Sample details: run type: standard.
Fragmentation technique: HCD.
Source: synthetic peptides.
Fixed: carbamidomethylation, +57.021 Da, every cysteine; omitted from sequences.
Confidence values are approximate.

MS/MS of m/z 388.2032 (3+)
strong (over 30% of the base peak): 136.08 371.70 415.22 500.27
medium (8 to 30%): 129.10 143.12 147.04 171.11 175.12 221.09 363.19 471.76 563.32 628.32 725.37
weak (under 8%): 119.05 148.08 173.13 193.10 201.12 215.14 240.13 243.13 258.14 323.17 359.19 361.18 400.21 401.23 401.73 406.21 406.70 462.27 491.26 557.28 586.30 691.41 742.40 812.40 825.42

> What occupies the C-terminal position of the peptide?
R, arginine.

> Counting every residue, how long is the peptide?
11 residues in total.

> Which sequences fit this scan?
#1 YGLSPAGRGER: 0.99

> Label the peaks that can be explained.
136.08: imm Y
143.12: internal GL-CO
171.11: internal GL
173.13: internal LS-CO
175.12: y1
193.10: a2
201.12: internal LS
221.09: b2
240.13: internal GLS-H2O
258.14: internal GLS
323.17: y6++
361.18: y3
363.19: y7-NH3++
371.70: y7++
406.21: y8-H2O++
406.70: y8-NH3++
415.22: y8++
471.76: y9++
491.26: y10-H2O++
500.27: y10++
557.28: y5-NH3
725.37: y7-NH3
742.40: y7
812.40: y8-NH3

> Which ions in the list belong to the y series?
y1, y3, y6, y7, y8, y9 and y10.

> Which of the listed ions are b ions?
b2.